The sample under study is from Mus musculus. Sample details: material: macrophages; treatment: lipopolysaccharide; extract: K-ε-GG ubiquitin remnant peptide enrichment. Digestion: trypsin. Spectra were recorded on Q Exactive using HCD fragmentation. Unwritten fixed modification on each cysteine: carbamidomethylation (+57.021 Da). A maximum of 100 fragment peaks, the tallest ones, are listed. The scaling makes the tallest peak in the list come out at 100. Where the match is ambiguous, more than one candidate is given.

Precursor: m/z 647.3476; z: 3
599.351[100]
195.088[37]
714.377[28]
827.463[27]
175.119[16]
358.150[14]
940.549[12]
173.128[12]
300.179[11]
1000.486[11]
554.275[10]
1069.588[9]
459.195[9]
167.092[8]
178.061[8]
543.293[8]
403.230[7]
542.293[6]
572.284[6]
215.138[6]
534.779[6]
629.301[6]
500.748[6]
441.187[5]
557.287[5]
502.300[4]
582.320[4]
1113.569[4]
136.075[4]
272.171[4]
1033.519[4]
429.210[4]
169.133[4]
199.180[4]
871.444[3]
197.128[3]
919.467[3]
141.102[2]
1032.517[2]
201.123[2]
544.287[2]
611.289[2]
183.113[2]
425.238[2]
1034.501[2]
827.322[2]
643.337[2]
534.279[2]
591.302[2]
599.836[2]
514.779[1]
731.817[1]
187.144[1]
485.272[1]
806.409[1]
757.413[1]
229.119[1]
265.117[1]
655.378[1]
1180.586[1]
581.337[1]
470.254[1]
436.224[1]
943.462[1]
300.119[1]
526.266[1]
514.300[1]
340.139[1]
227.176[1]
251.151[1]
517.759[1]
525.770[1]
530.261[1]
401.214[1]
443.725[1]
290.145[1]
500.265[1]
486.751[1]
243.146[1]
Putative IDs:
1) GHYTIGK(gg)EIIDPVLDR, probability 0.99
Elemental formula: C86H138N24O27
Precursor error: +2.4 ppm
Bond coverage: 14 of 15
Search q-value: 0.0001
Order not shown by the fragments: G1-H2
Assigned peaks:
175.119: y1
290.145: y2
403.230: y3
502.300: y4
599.351: y5
300.179: y5^2+
714.377: y6
827.463: y7
940.549: y8
1069.588: y9
195.088: b2
358.150: b3
459.195: b4
572.284: b5
629.301: b6
871.444: b7
436.224: b7^2+
1000.486: b8
500.748: b8^2+
1113.569: b9
557.287: b9^2+
485.272: y4-17
581.337: y5-18
582.320: y5-17
340.139: b3-18
441.187: b4-18
554.275: b5-18
611.289: b6-18
167.092: a2
544.287: a5
169.133: internal PV-28
187.144: internal TI-28
197.128: internal PV
199.180: internal II-28
201.123: internal ID-28
215.138: internal TI
227.176: internal II
229.119: internal ID
265.117: internal YT
425.238: internal IDPV
429.210: internal GK(gg)E
514.300: internal TIGK(gg)
542.293: internal IGK(gg)E
136.075: immonium Y